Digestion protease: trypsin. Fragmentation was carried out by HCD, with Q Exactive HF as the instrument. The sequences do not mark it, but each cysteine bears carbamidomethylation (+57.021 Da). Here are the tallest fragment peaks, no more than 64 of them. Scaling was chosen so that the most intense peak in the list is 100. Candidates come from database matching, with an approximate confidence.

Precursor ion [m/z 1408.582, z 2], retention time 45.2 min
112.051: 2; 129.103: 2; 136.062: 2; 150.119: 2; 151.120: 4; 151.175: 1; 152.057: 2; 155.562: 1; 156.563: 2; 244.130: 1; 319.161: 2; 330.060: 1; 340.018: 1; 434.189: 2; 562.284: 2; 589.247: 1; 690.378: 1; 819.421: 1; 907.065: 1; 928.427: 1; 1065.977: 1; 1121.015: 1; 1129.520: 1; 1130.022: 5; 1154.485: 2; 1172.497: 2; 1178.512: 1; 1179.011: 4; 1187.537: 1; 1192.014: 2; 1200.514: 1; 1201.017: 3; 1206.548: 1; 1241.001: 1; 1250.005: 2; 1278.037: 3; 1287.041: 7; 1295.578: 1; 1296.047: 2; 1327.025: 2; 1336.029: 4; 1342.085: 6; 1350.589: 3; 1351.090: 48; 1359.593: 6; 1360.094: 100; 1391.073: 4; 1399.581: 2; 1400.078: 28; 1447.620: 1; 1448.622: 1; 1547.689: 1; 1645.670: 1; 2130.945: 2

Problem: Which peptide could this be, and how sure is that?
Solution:
* ESEDKPEIEDVGS[Phospho]DEEEEKKDGDK (confident, 99%)

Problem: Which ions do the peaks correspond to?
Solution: 129.103 = y1-H2O, 244.130 = y2-H2O, 319.161 = y3, 434.189 = y4, 562.284 = y5, 589.247 = b5, 690.378 = y6, 819.421 = y7, 928.427 = b8, 1129.520 = y20-H3PO4^2, 1154.485 = b10-H2O, 1172.497 = b10, 1178.512 = y20^2, 1179.011 = y20^2 M+1, 1200.514 = b21-H3PO4^2, 1206.548 = y10, 1241.001 = b21-NH3^2, 1327.025 = b23-NH3^2, 1359.593 = parent-H3PO4^2, 1399.581 = parent-H2O^2, 1400.078 = parent-NH3^2, 1447.620 = y13-H3PO4, 1448.622 = y13-H3PO4 M+1

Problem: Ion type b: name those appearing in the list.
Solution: b5, b8 and b10.

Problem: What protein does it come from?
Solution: Heat shock protein HSP 90-alpha (HSP90AA1, P07900), residues 251 to 274.